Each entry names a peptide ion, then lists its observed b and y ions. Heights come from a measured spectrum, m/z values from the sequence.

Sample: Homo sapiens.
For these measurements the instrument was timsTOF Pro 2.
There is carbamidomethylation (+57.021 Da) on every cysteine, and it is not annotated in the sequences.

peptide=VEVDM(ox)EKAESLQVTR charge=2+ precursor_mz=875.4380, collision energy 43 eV
- [616.378,100] <y5>
- [903.489,100] <y8>
- [1375.641,90] <b12>
- [832.452,85] <y7>
- [918.424,78] <b8>
- [1521.758,72] <y13>
- [375.235,69] <y3>
- [719.292,63] <b6>
- [590.249,56] <b5>
- [847.387,51] <b7>
- [1047.466,50] <b9>
- [503.294,47] <y4>
- [1160.627,17] <y10>
- [1031.584,14] <y9>

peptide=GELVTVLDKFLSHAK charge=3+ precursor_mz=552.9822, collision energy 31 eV
- [735.938,100] <y13++>
- [473.261,96] <y8++>
- [218.150,87] <y2>
- [945.515,86] <y8>
- [629.861,71] <y11++>
- [679.396,70] <y12++>
- [702.393,50] <y6>
- [1058.599,42] <y9>
- [399.224,33] <b4>
- [500.271,21] <b5>

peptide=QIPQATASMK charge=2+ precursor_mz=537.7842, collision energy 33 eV
- [242.150,100] <b2>
- [833.419,79] <y8>
- [538.298,65] <b5>
- [736.366,57] <y7>
- [365.185,48] <y3>
- [537.270,48] <y5>
- [608.307,36] <y6>
- [928.456,23] <b9>
- [946.503,22] <y9>

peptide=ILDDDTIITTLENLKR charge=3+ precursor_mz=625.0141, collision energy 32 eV
- [823.933,100] <y14++>
- [974.563,58] <y8>
- [880.475,48] <y15++>
- [1087.647,43] <y9>
- [873.515,36] <y7>
- [530.341,25] <y4>
- [659.383,25] <y5>
- [772.468,23] <y6>
- [708.906,23] <y12++>
- [766.420,21] <y13++>
- [651.393,16] <y11++>
- [572.256,16] <b5>
- [342.202,14] <b3>
- [544.327,12] <y9++>
- [227.175,12] <b2>
- [673.304,11] <b6>
- [487.785,10] <y8++>
- [786.388,9] <b7>
- [1200.731,9] <y10>
- [330.195,8] <y5++>
- [386.737,7] <y6++>
- [416.298,7] <y3>
- [303.214,6] <y2>
- [1101.567,5] <b10>
- [1000.520,5] <b9>
- [437.261,4] <y7++>
- [899.472,4] <b8>
- [1416.806,4] <y12>
- [1301.779,3] <y11>
- [1457.737,2] <b13>
- [1214.651,1] <b11>
- [457.229,1] <b4>
- [600.869,1] <y10++>

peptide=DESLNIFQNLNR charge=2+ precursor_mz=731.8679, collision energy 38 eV
- [1018.543,100] <y8>
- [289.162,88] <y2>
- [904.500,84] <y7>
- [559.236,81] <b5>
- [332.109,72] <b3>
- [791.416,70] <y6>
- [516.289,62] <y4>
- [1218.659,56] <y10>
- [445.193,51] <b4>
- [1131.627,50] <y9>
- [672.320,46] <b6>
- [644.347,45] <y5>

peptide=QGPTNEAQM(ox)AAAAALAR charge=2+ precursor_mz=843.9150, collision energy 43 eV
- [973.404,100] <b9>
- [989.520,99] <y10>
- [498.231,88] <b5>
- [643.389,85] <y7>
- [714.426,73] <y8>
- [572.352,55] <y6>
- [1060.557,41] <y11>
- [430.277,32] <y4>

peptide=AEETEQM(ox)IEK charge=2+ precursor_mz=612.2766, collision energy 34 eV
- [894.424,100] <y7>
- [1023.466,98] <y8>
- [330.130,92] <b3>
- [431.177,78] <b4>
- [389.239,62] <y3>
- [276.155,54] <y2>
- [1077.440,44] <b9>
- [536.275,38] <y4>
- [664.333,32] <y5>
- [688.278,31] <b6>
- [793.376,28] <y6>
- [560.220,15] <b5>

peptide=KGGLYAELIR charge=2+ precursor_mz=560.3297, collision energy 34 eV
- [991.557,100] <y9>
- [401.287,84] <y3>
- [530.330,79] <y4>
- [945.540,50] <b9>
- [764.430,42] <y6>
- [719.372,40] <b7>
- [934.536,37] <y8>
- [877.514,27] <y7>
- [832.456,25] <b8>
- [601.367,24] <y5>

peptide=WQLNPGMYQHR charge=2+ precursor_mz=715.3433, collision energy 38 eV
- [542.272,100] <b4>
- [1115.542,95] <y9>
- [315.145,94] <b2>
- [428.229,79] <b3>
- [888.414,72] <y7>
- [990.450,69] <b8>
- [1243.600,57] <y10>
- [734.340,54] <y5>
- [1002.457,49] <y8>

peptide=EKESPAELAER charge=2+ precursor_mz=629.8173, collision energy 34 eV
- [617.325,100] <y5>
- [387.187,94] <b3>
- [785.415,63] <y7>
- [488.283,58] <y4>
- [1001.490,57] <y9>
- [771.352,37] <b7>
- [872.447,30] <y8>
- [1129.585,10] <y10>

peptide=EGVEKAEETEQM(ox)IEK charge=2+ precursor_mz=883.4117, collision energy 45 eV
- [276.155,100] <y2>
- [389.239,91] <y3>
- [536.275,78] <y4>
- [894.424,71] <y7>
- [1102.490,71] <b10>
- [543.277,65] <b5>
- [1152.509,63] <y9>
- [415.182,62] <b4>
- [793.376,61] <y6>
- [614.314,60] <b6>
- [1223.546,49] <y10>
- [872.400,47] <b8>
- [743.357,12] <b7>
- [1351.641,11] <y11>

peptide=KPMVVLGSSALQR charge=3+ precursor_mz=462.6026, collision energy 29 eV
- [555.332,100] <b5>
- [661.363,84] <y6>
- [416.262,66] <y3>
- [456.264,66] <b4>
- [574.331,50] <y5>
- [725.438,45] <b7>
- [487.299,39] <y4>
- [718.384,37] <y7>
- [668.416,33] <b6>
- [930.537,26] <y9>